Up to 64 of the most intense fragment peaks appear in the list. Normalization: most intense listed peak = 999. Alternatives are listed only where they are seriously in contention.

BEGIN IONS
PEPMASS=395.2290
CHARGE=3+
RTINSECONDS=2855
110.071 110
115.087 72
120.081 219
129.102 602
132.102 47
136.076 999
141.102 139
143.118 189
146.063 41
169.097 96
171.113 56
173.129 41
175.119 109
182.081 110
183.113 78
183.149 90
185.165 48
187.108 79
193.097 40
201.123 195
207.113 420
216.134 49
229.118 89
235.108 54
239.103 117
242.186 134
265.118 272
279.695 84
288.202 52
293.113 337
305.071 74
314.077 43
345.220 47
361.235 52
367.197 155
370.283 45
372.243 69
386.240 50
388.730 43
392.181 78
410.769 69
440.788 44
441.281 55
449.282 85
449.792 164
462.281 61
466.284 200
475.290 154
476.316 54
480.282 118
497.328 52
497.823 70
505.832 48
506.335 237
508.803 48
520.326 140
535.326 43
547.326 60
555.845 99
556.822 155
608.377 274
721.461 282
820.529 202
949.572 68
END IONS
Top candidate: AYEVIKLKGY
Conf.: very high, 99%
Competing matches: nothing close
Molecular formula: C57H90N12O15; Matched intensity: 54%; Bond coverage: 9 of 9; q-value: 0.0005; Residues the ladder does not order: none
Peak labels:
182.081: y1
239.103: y2
367.197: y3
480.282: y4
608.377: y5
721.461: y6
361.235: y6²⁺
820.529: y7
410.769: y7²⁺
949.572: y8
475.290: y8²⁺
556.822: y9²⁺
235.108: b2
466.284: y8-H2O²⁺
207.113: a2
201.123: int EV-CO
229.118: int EV
242.186: int IK
265.118: int YE-CO
293.113: int YE
370.283: int KLK
392.181: int YEV
136.076: imm(Y)

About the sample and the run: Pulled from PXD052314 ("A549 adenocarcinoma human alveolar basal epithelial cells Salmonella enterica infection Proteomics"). Species listed for the study: Escherichia coli and Homo sapiens. Sample details: strain: A549; material: cells. Proteolytic digestion was not part of the sample preparation. Measured on Orbitrap Exploris 480 (HCD).